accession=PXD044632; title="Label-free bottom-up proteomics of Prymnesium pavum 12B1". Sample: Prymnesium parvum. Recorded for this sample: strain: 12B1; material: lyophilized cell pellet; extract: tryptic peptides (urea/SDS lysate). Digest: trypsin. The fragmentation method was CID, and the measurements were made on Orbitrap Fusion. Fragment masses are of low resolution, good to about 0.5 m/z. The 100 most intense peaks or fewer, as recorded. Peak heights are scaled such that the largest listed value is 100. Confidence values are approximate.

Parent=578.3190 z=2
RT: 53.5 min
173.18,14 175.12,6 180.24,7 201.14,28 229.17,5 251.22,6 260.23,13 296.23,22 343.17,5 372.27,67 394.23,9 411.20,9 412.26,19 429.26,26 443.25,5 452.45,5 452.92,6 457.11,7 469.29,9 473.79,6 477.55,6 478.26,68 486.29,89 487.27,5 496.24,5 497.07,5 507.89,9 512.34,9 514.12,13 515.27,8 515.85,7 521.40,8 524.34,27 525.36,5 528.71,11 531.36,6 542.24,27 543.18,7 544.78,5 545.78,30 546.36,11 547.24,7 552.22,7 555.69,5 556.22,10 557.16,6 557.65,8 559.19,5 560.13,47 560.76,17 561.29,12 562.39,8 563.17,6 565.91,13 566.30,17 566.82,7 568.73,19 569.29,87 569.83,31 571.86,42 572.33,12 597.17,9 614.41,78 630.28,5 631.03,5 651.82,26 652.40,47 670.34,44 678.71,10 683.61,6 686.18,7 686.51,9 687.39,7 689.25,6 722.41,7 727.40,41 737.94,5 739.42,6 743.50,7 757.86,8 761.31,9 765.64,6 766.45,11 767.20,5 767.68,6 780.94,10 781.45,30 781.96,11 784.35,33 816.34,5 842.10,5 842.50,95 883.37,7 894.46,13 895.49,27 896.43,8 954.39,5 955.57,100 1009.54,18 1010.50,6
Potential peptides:
- VTIDLQNPQK, 99%
Modified residues: none | Molecular formula: C50H86N14O17 | Monoisotopic mass: 1154.6295 Da | Cleavages seen: 7 of 9 | From protein: Transglutaminase-like domain-containing protein (AB1Y20_016598, A0AB34IC40) | Protein positions: 394-403 | Protein's organism: Prymnesium parvum | Order taken from the database: V1-T2, P8-Q9
Peak annotations: [(372.27, "y(3)+"), (486.29, "y(4)+"), (614.41, "y(5)+"), (727.40, "y(6)+"), (842.50, "y(7)+"), (955.57, "y(8)+"), (478.26, "y(8)++"), (201.14, "b(2)+"), (429.26, "b(4)+"), (542.24, "b(5)+"), (670.34, "b(6)+"), (784.35, "b(7)+"), (1009.54, "b(9)+"), (296.23, "b(3)-H2O+"), (411.20, "b(4)-H2O+"), (524.34, "b(5)-H2O+"), (652.40, "b(6)-H2O+"), (766.45, "b(7)-H2O+"), (173.18, "a(2)+"), (469.29, "y(4)-NH3+ or y(8)-H2O++"), (569.29, "precursor-H2O++"), (487.27, "y(4)+ isotope"), (525.36, "b(5)-H2O+ isotope"), (543.18, "b(5)+ isotope"), (1010.50, "b(9)+ isotope")]